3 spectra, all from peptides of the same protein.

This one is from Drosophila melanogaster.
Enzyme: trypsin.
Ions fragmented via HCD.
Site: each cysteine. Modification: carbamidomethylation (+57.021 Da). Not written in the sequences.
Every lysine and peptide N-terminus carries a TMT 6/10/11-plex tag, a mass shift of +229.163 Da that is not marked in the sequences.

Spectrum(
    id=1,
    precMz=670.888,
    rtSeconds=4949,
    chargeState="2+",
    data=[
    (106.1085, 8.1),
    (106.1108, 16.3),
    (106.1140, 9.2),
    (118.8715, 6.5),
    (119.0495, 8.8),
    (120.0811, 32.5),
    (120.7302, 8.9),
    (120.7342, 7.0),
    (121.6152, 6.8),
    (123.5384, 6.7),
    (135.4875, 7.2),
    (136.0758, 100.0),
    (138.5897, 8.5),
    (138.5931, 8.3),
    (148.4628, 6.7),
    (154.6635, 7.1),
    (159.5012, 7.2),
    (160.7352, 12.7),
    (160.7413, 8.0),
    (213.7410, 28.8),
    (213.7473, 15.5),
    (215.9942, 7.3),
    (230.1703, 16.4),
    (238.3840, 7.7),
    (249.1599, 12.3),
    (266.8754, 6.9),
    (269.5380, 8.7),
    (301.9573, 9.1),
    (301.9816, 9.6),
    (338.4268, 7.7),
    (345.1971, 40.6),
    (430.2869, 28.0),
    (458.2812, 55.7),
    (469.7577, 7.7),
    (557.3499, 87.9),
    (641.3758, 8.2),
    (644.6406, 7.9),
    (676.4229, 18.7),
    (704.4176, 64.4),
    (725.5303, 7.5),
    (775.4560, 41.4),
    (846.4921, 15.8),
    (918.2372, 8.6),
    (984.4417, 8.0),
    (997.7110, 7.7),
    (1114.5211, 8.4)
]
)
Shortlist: {"DIVFAASLYL": "near certain"}
Identified fragments:
immonium F: 120.0811
immonium Y: 136.0758
cleaved tag: 230.1703
b1+: 345.1971
a2+: 430.2869
b2+: 458.2812
b3+: 557.3499
a4+: 676.4229
b4+: 704.4176
b5+: 775.4560
b6+: 846.4921

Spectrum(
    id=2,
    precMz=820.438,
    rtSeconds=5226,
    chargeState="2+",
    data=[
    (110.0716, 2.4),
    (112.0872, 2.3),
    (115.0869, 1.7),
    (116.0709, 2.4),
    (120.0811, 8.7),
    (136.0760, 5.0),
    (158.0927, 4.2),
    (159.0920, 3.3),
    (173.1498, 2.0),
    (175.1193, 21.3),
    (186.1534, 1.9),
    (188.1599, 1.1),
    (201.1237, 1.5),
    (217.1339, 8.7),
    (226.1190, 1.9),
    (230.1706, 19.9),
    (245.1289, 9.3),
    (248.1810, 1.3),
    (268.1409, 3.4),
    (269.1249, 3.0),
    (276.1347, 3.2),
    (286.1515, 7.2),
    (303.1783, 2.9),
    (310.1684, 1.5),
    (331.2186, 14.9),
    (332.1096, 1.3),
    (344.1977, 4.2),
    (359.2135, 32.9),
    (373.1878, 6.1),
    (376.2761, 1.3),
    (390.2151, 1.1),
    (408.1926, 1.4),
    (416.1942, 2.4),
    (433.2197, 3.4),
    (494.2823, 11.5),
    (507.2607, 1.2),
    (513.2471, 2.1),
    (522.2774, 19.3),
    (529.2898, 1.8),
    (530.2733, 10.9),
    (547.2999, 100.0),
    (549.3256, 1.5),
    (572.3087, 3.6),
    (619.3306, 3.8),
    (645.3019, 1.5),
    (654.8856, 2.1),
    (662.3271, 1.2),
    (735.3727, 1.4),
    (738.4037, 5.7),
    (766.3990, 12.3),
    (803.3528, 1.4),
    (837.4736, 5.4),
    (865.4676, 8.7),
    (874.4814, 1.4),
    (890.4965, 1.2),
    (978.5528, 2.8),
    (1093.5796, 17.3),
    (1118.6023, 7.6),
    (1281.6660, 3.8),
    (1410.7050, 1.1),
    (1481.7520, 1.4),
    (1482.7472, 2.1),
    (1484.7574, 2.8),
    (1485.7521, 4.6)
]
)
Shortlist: {"EYPFVLDPFQR": "near certain"}
Identified fragments:
immonium R-NH3: 112.0872
immonium F: 120.0811
immonium Y: 136.0760
y1-NH3+: 158.0927
y1+: 175.1193
internal PF-CO: 217.1339
cleaved tag: 230.1706
internal PF: 245.1289
internal FQ: 276.1347
y2-NH3+: 286.1515
y2+: 303.1783
a1+: 331.2186
internal PFV: 344.1977
b1+: 359.2135
internal PFQ: 373.1878
internal YPF: 408.1926
y3-NH3+: 433.2197
a2+: 494.2823
internal YPFV: 507.2607
b2+: 522.2774
y4-H2O+: 529.2898
y4-NH3+: 530.2733
y4+: 547.2999
internal PFVLD: 572.3087
b3+: 619.3306
y5-NH3+: 645.3019
y5+: 662.3271
a4+: 738.4037
b4+: 766.3990
a5+: 837.4736
b5+: 865.4676
y7+: 874.4814
b6+: 978.5528
b7+: 1093.5796
y9+: 1118.6023
y10+: 1281.6660

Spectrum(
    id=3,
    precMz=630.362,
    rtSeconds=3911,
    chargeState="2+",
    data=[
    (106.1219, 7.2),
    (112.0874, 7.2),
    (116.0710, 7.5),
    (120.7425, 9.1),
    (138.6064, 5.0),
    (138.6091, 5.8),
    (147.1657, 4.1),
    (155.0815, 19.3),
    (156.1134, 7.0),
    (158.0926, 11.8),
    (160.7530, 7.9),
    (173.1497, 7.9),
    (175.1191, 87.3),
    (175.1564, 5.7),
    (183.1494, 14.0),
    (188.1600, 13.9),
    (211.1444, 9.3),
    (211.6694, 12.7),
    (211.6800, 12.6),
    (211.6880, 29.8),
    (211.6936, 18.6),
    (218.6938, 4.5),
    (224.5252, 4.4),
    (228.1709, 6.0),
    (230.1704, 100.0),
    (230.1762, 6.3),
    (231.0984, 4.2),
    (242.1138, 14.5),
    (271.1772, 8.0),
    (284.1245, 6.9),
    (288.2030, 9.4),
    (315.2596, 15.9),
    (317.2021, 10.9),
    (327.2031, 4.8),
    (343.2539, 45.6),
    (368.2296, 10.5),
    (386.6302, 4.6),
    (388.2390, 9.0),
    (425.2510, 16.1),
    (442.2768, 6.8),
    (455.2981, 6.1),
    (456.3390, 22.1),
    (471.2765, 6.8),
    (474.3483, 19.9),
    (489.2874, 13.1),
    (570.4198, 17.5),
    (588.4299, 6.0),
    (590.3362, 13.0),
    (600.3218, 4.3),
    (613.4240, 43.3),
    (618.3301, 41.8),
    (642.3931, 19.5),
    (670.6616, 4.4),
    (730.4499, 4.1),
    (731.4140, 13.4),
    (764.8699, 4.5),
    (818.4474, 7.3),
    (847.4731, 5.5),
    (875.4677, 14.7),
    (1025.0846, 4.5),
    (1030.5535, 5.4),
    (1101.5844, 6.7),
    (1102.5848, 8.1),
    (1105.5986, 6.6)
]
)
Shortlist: {"SATELSGPLR": "near certain"}
Identified fragments:
immonium R-NH3: 112.0874
y1-NH3+: 158.0926
y1+: 175.1191
cleaved tag: 230.1704
internal SGP: 242.1138
y2-NH3+: 271.1772
y2+: 288.2030
b1+: 317.2021
y3-NH3+: 368.2296
b2+: 388.2390
y4-NH3+: 425.2510
y4+: 442.2768
b3-H2O+: 471.2765
b3+: 489.2874
a4+: 590.3362
b4-H2O+: 600.3218
b4+: 618.3301
y6+: 642.3931
b5+: 731.4140
b6+: 818.4474
a7+: 847.4731
b7+: 875.4677

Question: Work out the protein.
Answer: RNA helicase (Mtr4, Q9Y134).

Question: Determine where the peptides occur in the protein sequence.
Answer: EYPFVLDPFQR (147-157), SATELSGPLR (937-946), DIVFAASLYL (1046-1055).

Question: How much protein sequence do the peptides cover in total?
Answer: Residue count: 31 covered of 1055 total (3%).